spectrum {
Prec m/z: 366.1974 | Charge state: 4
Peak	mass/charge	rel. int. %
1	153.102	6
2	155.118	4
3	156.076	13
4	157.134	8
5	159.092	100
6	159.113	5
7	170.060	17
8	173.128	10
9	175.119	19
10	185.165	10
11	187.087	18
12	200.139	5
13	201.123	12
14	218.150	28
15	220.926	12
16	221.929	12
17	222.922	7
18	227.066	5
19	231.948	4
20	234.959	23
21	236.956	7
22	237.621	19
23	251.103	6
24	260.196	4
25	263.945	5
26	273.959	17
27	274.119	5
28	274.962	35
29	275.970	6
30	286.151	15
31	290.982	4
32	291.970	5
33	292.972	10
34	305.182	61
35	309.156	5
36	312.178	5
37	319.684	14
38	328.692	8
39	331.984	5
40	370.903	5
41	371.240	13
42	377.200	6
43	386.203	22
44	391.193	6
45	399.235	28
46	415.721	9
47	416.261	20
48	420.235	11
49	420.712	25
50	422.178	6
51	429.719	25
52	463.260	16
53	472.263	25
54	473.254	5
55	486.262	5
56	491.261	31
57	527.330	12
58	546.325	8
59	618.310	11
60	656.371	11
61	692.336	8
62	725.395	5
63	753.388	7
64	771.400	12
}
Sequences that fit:
* RELKEDSLWSAK, probability 99%
PTMs: none | Calculated mass: 1460.7623 Da | Precursor mass error: -1.3 ppm | Backbone bonds with an ion: 9 of 11 | Source protein: Nibrin (NBN, O60934) | Protein's organism: Homo sapiens | Order not fixed by the main ion series: R1-E2, A11-K12
What each peak is: {"159.09": "imm W", "200.14": "y2-H2O", "201.12": "y2-NH3", "218.15": "y2", "237.62": "y4-NH3²⁺", "274.12": "internal-WS", "286.15": "b2", "305.18": "y3", "319.68": "b5-H2O²⁺", "328.69": "b5²⁺", "371.24": "a3", "377.20": "b6-H2O²⁺", "386.20": "b6²⁺", "399.24": "b3", "420.71": "b7-H2O²⁺", "429.72": "b7²⁺", "473.25": "y4-H2O", "486.26": "b8²⁺", "491.26": "y4", "527.33": "b4", "656.37": "b5", "753.39": "b6-H2O", "771.40": "b6"}

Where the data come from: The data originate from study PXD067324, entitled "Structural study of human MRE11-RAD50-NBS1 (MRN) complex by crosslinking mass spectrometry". The sample derives from Homo sapiens. The peptides result from digestion with trypsin. What were the spectra measured on? Orbitrap Exploris 480. Where isotope peaks gave a fragment's charge, it was converted to its singly charged m/z.